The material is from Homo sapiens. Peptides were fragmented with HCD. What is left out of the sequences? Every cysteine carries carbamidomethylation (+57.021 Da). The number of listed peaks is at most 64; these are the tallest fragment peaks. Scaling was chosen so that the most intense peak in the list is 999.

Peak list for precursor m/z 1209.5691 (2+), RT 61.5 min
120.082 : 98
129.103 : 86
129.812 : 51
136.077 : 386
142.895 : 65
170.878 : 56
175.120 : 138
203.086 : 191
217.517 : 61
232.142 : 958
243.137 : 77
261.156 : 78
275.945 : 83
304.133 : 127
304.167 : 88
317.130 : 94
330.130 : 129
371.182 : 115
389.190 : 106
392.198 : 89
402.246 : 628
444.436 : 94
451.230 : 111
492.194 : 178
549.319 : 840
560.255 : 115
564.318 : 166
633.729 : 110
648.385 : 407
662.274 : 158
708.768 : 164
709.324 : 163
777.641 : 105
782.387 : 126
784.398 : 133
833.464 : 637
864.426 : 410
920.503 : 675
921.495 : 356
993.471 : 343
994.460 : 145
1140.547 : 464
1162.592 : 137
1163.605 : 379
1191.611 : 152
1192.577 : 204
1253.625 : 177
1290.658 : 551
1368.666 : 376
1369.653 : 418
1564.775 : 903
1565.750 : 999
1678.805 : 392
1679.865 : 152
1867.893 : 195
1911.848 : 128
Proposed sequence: SMSLQ[Deamidated]MGYTQGANQSGQVFGLGR (50%) / SMSLQMGYTQ[Deamidated]GANQSGQVFGLGR (40%)
Too few site-determining ions to place the modification firmly.
Protein: Calponin-2 (CNN2, Q99439)
Organism: Homo sapiens
Annotation under the best match:
120.082 : 98 immonium F
129.103 : 86 n/a
129.812 : 51 n/a
136.077 : 386 immonium Y
142.895 : 65 n/a
170.878 : 56 n/a
175.120 : 138 y1
203.086 : 191 n/a
217.517 : 61 n/a
232.142 : 958 y2
243.137 : 77 n/a
261.156 : 78 n/a
275.945 : 83 n/a
304.133 : 127 n/a
304.167 : 88 int VFG
317.130 : 94 n/a
330.130 : 129 n/a
371.182 : 115 n/a
389.190 : 106 n/a
392.198 : 89 n/a
402.246 : 628 y4
444.436 : 94 n/a
451.230 : 111 n/a
492.194 : 178 n/a
549.319 : 840 y5
560.255 : 115 n/a
564.318 : 166 n/a
633.729 : 110 n/a
648.385 : 407 y6
662.274 : 158 n/a
708.768 : 164 n/a
709.324 : 163 n/a
777.641 : 105 n/a
782.387 : 126 n/a
784.398 : 133 n/a
833.464 : 637 y8
864.426 : 410 n/a
920.503 : 675 y9
921.495 : 356 n/a
993.471 : 343 n/a
994.460 : 145 n/a
1140.547 : 464 n/a
1162.592 : 137 y11
1163.605 : 379 n/a
1191.611 : 152 n/a
1192.577 : 204 n/a
1253.625 : 177 n/a
1290.658 : 551 y13
1368.666 : 376 n/a
1369.653 : 418 n/a
1564.775 : 903 n/a
1565.750 : 999 n/a
1678.805 : 392 n/a
1679.865 : 152 n/a
1867.893 : 195 n/a
1911.848 : 128 n/a